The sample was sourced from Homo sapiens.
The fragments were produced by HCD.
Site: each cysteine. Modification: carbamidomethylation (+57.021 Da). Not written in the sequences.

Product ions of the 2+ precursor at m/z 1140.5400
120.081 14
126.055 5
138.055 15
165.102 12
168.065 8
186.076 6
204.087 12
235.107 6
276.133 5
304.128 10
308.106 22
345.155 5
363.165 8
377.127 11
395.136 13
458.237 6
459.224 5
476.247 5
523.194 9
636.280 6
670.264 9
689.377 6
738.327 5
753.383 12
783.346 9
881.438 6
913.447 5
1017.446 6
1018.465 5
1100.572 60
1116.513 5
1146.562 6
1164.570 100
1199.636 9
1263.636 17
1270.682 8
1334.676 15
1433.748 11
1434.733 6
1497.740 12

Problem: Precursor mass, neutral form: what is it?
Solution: First m/z − 1.00728, then × 2: 2279.065 Da.

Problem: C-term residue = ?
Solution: Residue: lysine (K).

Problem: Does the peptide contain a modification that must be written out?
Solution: Yes, it is modified: oxidation on M15.

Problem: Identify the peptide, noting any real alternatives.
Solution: FCSFQIYAVPWQGTM(+15.99)TLSK
Estimated confidence: strong

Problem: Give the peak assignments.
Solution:
753.38: y7
881.44: y8
1164.57: y10
1263.64: y11
1334.68: y12
1497.74: y13
308.11: b2
395.14: b3
670.26: b5
783.35: b6
1017.45: b8
1116.51: b9
689.38: y7-CH4SO
1100.57: y10-CH4SO
1146.56: y10-H2O
1199.64: y11-CH4SO
1270.68: y12-CH4SO
1433.75: y13-CH4SO
377.13: b3-H2O
235.11: int(SF)
276.13: int(FQ)
345.16: int(SFQ-H2O)
363.17: int(SFQ)
476.25: int(SFQI)
523.19: int(CSFQ)
120.08: imm(F)

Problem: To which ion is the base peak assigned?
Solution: That peak, m/z 1164.570, is y10: the last 10 residues (PWQGTMTLSK), charge 1+.

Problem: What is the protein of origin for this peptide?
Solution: Cystatin-C (CST3, P01034), residues 122 to 140.